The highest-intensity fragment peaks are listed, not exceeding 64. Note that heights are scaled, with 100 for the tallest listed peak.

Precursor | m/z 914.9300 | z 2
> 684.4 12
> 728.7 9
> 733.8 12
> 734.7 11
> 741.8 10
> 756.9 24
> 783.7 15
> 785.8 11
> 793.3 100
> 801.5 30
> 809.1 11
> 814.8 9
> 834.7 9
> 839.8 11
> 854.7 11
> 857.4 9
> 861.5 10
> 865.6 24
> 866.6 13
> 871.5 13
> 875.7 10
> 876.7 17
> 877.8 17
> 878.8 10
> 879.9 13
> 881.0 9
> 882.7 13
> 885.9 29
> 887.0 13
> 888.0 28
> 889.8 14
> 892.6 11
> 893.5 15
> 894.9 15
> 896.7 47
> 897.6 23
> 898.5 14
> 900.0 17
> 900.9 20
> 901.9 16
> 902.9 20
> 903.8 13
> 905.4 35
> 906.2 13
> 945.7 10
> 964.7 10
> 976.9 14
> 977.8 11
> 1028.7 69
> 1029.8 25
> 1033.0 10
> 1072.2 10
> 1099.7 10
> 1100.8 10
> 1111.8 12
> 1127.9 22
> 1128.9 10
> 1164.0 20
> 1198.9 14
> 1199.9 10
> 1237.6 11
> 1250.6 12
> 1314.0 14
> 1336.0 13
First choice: EDPSSDAVYFEISLEK, 90%
Modified residues: none
Molecular formula: C81H121N17O31
Explained intensity: 35%
Cleavages seen: 6 of 15
Precursor neutral mass: 1827.845 Da
Peaks accounted for: 684.4 (b_7-H2O+), 793.3 (y_14++), 801.5 (b_8+), 865.6 (y_7+), 866.6 (y_7+ 13C), 905.4 (precursor-H2O++), 964.7 (b_9+), 1028.7 (y_8+), 1029.8 (y_8+ 13C), 1127.9 (y_9+), 1128.9 (y_9+ 13C), 1198.9 (y_10+), 1199.9 (y_10+ 13C), 1314.0 (y_11+)

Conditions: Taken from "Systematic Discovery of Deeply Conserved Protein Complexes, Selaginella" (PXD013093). The sample analysed here came from Selaginella moellendorffii. Protease used: trypsin. Run on Orbitrap Fusion Lumos. Fragment m/z values are accurate only to about 0.5.